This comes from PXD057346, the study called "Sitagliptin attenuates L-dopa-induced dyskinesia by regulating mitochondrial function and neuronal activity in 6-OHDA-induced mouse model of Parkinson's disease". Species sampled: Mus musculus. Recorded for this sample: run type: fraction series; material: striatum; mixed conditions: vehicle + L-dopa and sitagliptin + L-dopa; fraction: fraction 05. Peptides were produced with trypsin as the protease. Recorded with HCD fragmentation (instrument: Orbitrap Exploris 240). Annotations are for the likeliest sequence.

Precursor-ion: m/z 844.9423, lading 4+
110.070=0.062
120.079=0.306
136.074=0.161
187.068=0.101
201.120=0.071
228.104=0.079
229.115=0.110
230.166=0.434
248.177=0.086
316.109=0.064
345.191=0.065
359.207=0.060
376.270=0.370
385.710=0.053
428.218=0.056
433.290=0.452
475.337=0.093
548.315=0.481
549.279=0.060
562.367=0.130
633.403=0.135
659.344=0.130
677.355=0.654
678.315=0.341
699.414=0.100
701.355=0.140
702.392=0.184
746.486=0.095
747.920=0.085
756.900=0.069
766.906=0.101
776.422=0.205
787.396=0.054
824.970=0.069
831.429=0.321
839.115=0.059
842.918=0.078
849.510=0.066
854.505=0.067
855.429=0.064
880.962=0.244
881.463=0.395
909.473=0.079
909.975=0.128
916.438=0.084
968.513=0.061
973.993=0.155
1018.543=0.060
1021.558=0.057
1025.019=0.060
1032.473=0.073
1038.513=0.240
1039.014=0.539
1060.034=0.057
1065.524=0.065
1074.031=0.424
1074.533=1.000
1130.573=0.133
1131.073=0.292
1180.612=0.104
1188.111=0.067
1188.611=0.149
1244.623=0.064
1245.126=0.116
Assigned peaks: 120.079 = immonium F | 187.068 = internal-GE | 201.120 = internal-SL | 229.115 = internal-EV | 230.166 = tag ion | 316.109 = internal-GEE | 345.191 = b1 | 376.270 = y1 | 433.290 = y2 | 548.315 = y3 | 549.279 = b3 | 659.344 = y4-H2O | 677.355 = y4 | 678.315 = b4 | 702.392 = b9++ | 766.906 = b10++ | 776.422 = y5 | 831.429 = b11++ | 880.962 = b12++ | 881.463 = b12++ M+1 | 909.473 = b13++ | 909.975 = b13++ M+1 | 973.993 = b14++ | 1018.543 = y7 | 1038.513 = b15++ | 1039.014 = b15++ M+1 | 1065.524 = b16-NH3++ | 1074.031 = b16++ | 1074.533 = b16++ M+1 | 1130.573 = b17++ | 1131.073 = b17++ M+1 | 1244.623 = b19++ | 1245.126 = b19++ M+1
Top candidate: (+229.16)-N(+0.98)GFEPASLK(+229.16)EEVGEEAIVELVEN(+0.98)GK(+229.16) 0.99
Mods: a TMT 6/10/11-plex tag on the N-terminus, deamidation on N1, a TMT 6/10/11-plex tag on K9, deamidation on N23 and a TMT 6/10/11-plex tag on K25; Theoretical neutral mass: 3375.7906 Da; Mass error: -14.9 ppm; Bond coverage: 19 of 24; Protein: Myosin-9 (Myh9, Q8VDD5); Location: 39-63; Protein's organism: Mus musculus; Measured neutral mass: 3375.740 Da; Residues whose order the peaks leave open: G2-F3, P5-K9